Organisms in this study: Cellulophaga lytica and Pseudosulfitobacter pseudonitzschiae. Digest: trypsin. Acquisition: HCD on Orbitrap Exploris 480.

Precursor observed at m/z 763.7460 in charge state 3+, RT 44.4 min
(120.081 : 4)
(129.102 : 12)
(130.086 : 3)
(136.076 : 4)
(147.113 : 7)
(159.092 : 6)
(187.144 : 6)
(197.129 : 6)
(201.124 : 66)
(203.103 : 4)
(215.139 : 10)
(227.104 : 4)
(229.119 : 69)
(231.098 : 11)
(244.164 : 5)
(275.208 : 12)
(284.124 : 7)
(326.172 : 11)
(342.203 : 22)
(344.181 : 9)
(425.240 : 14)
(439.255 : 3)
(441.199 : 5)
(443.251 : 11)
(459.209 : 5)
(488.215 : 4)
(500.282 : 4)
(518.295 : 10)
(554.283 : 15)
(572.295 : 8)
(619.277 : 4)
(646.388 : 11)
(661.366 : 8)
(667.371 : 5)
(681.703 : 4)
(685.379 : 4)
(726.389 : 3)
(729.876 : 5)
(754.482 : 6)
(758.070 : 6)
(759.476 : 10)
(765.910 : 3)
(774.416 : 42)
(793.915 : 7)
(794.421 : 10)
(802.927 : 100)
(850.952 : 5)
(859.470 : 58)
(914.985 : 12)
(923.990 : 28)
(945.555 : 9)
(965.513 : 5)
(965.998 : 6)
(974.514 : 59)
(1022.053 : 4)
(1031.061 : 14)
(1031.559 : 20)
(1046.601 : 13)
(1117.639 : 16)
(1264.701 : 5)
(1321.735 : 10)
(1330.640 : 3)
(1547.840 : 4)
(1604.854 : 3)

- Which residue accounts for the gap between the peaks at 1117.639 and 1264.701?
  The observed gap, 147.062, agrees with the residue mass of phenylalanine (F), 147.068.

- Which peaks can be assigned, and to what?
  147.11 → y1 +K
275.21 → y2 +K
518.30 → y4 +NE
646.39 → y5 +K
759.48 → y6 +L
945.56 → y7 +W
1046.60 → y8 +T
1117.64 → y9 +A
1264.70 → y10 +F
1321.74 → y11 +G
661.37 → y11^2
774.42 → y13^2 +PE
1604.85 → y14 +G
802.93 → y14^2
859.47 → y15^2 +L
923.99 → y16^2 +E
974.51 → y17^2 +T
1031.06 → y18^2 +L
229.12 → b2 +DL
342.20 → b3 +L
443.25 → b4 +T
572.30 → b5 +E
685.38 → b6 +L
129.10 → y1-H2O
130.09 → y1-NH3
500.28 → y4-H2O
765.91 → y13-NH3^2
793.92 → y14-H2O^2
794.42 → y14-NH3^2
850.95 → y15-NH3^2
914.99 → y16-H2O^2
965.51 → y17-H2O^2
966.00 → y17-NH3^2
1022.05 → y18-H2O^2
425.24 → b4-H2O
554.28 → b5-H2O
667.37 → b6-H2O
201.12 → a2
758.07 → precursor-NH3^3
187.14 → internal LT-CO
197.13 → internal LT-H2O
203.10 → internal TE-CO
215.14 → internal LT
227.10 → internal PE
231.10 → internal TE
284.12 → internal GPE
326.17 → internal LTE-H2O
344.18 → internal LTE
120.08 → imm F
159.09 → imm W
1031.56 → y18^2 M+1

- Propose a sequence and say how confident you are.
  1) DLLTELGPEGFATWLKNEKK (prob. 0.99)

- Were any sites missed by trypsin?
  The peptide has 2, after K16 and K19.